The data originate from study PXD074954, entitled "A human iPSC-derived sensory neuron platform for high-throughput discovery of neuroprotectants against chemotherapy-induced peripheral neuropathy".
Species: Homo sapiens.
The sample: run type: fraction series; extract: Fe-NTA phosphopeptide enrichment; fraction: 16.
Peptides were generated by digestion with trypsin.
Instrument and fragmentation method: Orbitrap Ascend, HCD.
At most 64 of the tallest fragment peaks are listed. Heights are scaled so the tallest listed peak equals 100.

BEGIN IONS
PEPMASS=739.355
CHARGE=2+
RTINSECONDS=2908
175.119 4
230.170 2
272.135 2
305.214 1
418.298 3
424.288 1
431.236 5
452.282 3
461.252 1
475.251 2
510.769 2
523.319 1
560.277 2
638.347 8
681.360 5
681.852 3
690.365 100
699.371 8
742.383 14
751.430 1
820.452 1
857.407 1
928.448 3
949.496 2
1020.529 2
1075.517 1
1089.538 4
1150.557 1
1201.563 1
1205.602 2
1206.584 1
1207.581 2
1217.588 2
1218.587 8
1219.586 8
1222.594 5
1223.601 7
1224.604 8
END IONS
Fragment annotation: prec-H3PO4++ 690.365; y7-H3PO4+ 742.383; b3+ 638.347; y4+ 431.236; y1+ 175.119; b1+ 452.282; y9-H3PO4+ 928.448; b6-H3PO4+ 949.496; b7-H3PO4+ 1020.529; y5+ 560.277; y2-NH3+ 272.135; b9-H3PO4+ 1205.602; b5-H3PO4+ 820.452; y8-H3PO4+ 857.407; b4+ 751.430; cleaved tag 305.214; b2+ 523.319; a1+ 424.288
Sequence: [TMTpro]-FADLS[Phospho]EAANR
Reliability: secure, 99%
Modified residues: a TMTpro tag on the N-terminus and phosphorylation on S5
Molecular formula: C54[13C]7H98N15[15N]2O23P
Theoretical neutral mass: 1476.6935 Da
Backbone bonds with an ion: 7 of 9
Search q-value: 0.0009
Protein: Vimentin (VIM, P08670)
Position in protein: 295-304